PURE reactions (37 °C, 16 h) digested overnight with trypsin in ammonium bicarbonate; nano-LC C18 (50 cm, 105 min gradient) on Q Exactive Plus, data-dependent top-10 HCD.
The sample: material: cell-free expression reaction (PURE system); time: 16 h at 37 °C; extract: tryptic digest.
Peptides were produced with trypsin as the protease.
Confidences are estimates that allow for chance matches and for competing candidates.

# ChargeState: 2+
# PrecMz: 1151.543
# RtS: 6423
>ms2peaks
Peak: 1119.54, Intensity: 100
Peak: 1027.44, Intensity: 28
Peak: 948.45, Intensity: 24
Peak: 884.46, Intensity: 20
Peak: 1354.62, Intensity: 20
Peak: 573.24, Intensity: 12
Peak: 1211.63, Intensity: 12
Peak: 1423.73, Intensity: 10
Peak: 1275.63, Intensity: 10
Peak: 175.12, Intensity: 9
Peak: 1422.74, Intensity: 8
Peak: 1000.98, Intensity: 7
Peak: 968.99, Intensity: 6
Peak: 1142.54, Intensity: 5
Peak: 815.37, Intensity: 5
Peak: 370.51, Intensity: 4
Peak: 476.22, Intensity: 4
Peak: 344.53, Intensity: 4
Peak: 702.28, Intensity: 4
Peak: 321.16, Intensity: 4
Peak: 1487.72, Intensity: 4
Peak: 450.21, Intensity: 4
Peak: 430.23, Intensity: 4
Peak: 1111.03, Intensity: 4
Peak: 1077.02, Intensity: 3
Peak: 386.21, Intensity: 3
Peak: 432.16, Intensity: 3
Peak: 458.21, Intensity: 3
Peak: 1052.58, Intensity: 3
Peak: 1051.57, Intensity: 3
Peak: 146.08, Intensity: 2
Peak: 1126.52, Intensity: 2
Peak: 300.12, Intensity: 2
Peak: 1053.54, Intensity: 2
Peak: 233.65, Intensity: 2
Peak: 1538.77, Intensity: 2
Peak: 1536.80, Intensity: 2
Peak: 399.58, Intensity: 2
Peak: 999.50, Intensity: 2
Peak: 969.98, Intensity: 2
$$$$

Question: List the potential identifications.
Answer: WDRDELPDVIDALANEM(ox)QR
Assignment confidence: 99%
Runners-up: -

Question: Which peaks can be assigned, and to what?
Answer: 175.12: y1, 386.21: y3-CH4SO, 450.21: y3, 458.21: b3, 573.24: b4, 702.28: b5, 815.37: b6, 884.46: y8-CH4SO, 948.45: y8, 968.99: y17-CH4SO²⁺, 1000.98: y17²⁺, 1027.44: b8, 1119.54: prec-CH4SO²⁺, 1126.52: b9, 1142.54: prec-H2O²⁺, 1211.63: y11-CH4SO, 1275.63: y11, 1354.62: b11, 1487.72: y13, 1536.80: y14-CH4SO

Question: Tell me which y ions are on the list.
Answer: y1, y3, y8, y11, y13 and y17.

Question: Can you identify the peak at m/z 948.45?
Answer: mz=948.45; ion=y8; description=the last 8 residues (ALANEMQR), charge 1+